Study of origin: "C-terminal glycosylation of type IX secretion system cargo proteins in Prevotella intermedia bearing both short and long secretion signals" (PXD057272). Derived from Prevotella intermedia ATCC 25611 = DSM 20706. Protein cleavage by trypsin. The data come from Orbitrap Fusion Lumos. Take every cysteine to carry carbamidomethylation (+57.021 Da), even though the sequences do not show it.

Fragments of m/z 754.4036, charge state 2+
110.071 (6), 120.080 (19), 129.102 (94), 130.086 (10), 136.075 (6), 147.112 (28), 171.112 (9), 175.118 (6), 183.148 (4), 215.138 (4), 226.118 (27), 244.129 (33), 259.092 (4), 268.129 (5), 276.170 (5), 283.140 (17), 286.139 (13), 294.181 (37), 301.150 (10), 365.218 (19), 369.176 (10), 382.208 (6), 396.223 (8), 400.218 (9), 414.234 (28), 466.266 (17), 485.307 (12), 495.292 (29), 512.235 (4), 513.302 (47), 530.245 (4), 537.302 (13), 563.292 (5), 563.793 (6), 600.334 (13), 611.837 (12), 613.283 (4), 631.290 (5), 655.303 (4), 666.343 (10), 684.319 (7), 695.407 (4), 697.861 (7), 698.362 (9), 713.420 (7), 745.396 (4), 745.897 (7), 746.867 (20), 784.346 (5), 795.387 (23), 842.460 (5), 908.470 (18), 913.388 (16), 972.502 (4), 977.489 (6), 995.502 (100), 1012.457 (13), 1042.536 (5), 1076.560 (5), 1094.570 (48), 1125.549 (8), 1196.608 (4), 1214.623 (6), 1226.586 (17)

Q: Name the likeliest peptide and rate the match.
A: LGDKVSIEEATAFK
Conf.: 0.99
Alternatives: none found

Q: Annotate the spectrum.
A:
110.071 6 n/a
120.080 19 imm. F
129.102 94 y1-H2O
130.086 10 y1-NH3
136.075 6 n/a
147.112 28 y1
171.112 9 b2
175.118 6 n/a
183.148 4 n/a
215.138 4 n/a
226.118 27 n/a
244.129 33 int. DK
259.092 4 int. EE
268.129 5 b3-H2O
276.170 5 y2-H2O
283.140 17 n/a
286.139 13 b3
294.181 37 y2
301.150 10 int. GDK
365.218 19 y3
369.176 10 n/a
382.208 6 n/a
396.223 8 b4-H2O
400.218 9 int. GDKV
414.234 28 b4
466.266 17 y4
485.307 12 a5
495.292 29 b5-H2O
512.235 4 n/a
513.302 47 b5
530.245 4 n/a
537.302 13 y5
563.292 5 b11-H2O++
563.793 6 b11-H2O++ 13C
600.334 13 b6
611.837 12 y11++
613.283 4 n/a
631.290 5 n/a
655.303 4 n/a
666.343 10 y6
684.319 7 n/a
695.407 4 b7-H2O
697.861 7 y13++
698.362 9 y13++ 13C
713.420 7 b7
745.396 4 prec-H2O++
745.897 7 n/a
746.867 20 n/a
784.346 5 n/a
795.387 23 y7
842.460 5 b8
908.470 18 y8
913.388 16 n/a
972.502 4 n/a
977.489 6 y9-H2O
995.502 100 y9
1012.457 13 n/a
1042.536 5 b10
1076.560 5 y10-H2O
1094.570 48 y10
1125.549 8 n/a
1196.608 4 b12-H2O
1214.623 6 b12
1226.586 17 n/a

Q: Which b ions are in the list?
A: b2, b3, b4, b5, b6, b7, b8, b10 and b12.

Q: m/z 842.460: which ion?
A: At m/z 842.460: b8, corresponding to the first 8 residues (LGDKVSIE), charge 1+.

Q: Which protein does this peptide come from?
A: Oxaloacetate decarboxylase (CUB97_02835, A0A2M8M7V3), residues 489 to 502; it is shared, with other genes numbering 9.